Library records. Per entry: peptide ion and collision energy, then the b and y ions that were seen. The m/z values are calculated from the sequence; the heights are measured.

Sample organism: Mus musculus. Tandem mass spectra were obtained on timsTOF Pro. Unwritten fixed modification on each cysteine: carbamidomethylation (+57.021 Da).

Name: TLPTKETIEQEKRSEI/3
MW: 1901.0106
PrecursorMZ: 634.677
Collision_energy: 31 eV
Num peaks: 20
386.22 14 b7(2+)
442.76 3 b8(2+)
445.24 19 y7(2+)
504.28 16 y4
509.76 25 y8(2+)
566.30 3 y9(2+)
616.83 23 y10(2+)
632.37 19 y5
670.38 3 b6
681.35 31 y11(2+)
745.40 23 y12(2+)
761.42 16 y6
771.42 3 b7
795.92 61 y13(2+)
844.45 100 y14(2+)
884.51 17 b8
889.47 19 y7
900.99 19 y15(2+)
1013.55 13 b9
1018.52 16 y8

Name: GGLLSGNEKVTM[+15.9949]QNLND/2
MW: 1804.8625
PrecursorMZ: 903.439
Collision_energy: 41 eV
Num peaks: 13
341.22 52 b4
361.17 50 y3
428.25 92 b5
475.21 98 y4
599.31 35 b7
603.27 55 y5
728.36 53 b8
750.31 26 y6
851.36 51 y7
856.45 10 b9
955.52 100 b10
1056.57 72 b11
1078.52 57 y9

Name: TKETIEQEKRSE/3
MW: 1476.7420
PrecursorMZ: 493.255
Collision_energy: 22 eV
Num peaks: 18
359.19 51 b3
388.70 53 y6(2+)
391.19 16 y3
453.22 79 y7(2+)
460.24 70 b4
509.76 66 y8(2+)
519.29 43 y4
560.29 67 y9(2+)
573.32 31 b5
622.34 15 b10(2+)
624.81 100 y10(2+)
648.33 34 y5
688.85 52 y11(2+)
702.37 48 b6
776.39 39 y6
905.43 16 y7
959.47 10 b8
1018.52 58 y8

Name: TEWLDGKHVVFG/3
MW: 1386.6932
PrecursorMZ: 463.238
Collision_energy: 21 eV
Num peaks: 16
322.18 54 y3
372.21 49 y7(2+)
417.18 26 b3
429.73 35 y8(2+)
484.24 58 b8(2+)
486.27 43 y9(2+)
530.26 11 b4
533.77 49 b9(2+)
579.31 100 y10(2+)
583.30 45 b10(2+)
643.83 72 y11(2+)
743.42 33 y7
830.40 15 b7
858.45 59 y8
967.46 30 b8
971.53 36 y9

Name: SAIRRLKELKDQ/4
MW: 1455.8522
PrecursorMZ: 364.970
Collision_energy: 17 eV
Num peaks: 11
390.20 70 y3
413.27 66 b7(2+)
428.26 84 b4
477.80 100 b8(2+)
503.28 81 y4
534.34 63 b9(2+)
598.39 59 b10(2+)
632.33 47 y5
655.90 42 b11(2+)
873.50 27 y7
954.58 50 b8

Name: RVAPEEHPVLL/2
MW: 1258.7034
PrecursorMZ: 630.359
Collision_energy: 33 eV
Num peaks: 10
344.25 18 y3
424.27 47 b4
441.31 35 y4
553.31 36 b5
682.35 41 b6
819.41 100 b7
916.46 37 b8
933.50 33 y8
1004.54 23 y9
1015.53 26 b9

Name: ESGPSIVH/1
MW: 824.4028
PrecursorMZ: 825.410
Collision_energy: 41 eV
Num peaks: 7
368.23 66 y3
458.19 84 b5
552.31 37 y5
571.27 51 b6
609.34 84 y6
670.34 100 b7
696.37 60 y7

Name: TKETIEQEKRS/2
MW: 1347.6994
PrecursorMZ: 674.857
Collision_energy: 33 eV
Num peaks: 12
359.19 42 b3
390.25 93 y3
460.24 63 b4
519.29 100 y4
573.32 35 b5
647.35 40 y5
702.37 93 b6
776.39 56 y6
830.43 29 b7
889.47 49 y7
990.52 57 y8
1087.56 8 b9